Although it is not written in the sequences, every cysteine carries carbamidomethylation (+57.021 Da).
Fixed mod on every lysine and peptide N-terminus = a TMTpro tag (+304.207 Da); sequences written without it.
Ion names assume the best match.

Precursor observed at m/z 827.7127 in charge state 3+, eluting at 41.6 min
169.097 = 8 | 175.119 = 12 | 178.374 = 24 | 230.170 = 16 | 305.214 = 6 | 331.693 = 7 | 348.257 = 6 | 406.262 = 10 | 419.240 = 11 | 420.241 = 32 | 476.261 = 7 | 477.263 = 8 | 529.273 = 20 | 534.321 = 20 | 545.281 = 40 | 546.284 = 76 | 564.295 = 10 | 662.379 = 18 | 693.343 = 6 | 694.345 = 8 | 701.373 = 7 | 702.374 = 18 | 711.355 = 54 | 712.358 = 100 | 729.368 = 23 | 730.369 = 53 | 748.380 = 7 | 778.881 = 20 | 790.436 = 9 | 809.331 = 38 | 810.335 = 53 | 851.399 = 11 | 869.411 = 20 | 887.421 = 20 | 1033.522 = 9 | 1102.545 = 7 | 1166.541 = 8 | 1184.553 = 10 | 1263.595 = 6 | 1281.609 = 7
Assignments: 175.12: y1; 305.21: tag ion; 406.26: b1; 529.27: y4; 534.32: b2; 662.38: b3; 790.44: b4; 869.41: y8-H2O; 887.42: y8; 1033.52: b6; 1102.55: b7-H3PO4; 1166.54: y11-H2O; 1184.55: y11; 1263.60: y12-H2O; 1281.61: y12
Putative IDs: {"TQQQQDS(ph)PPAEPSSSPQER": 0.98}
Modifications: phosphorylation on S7
Monoisotopic mass: 2480.1141 Da
Matched intensity: 22%
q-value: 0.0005

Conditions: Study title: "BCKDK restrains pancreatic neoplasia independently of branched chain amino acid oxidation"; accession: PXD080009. The specimen is from Mus musculus. Experimental condition: material: pancreas tissue; extract: phosphopeptide enrichment (Fe-NTA). The protease here was trypsin. The measurements used Orbitrap Fusion Lumos as the mass spectrometer and HCD for fragmentation.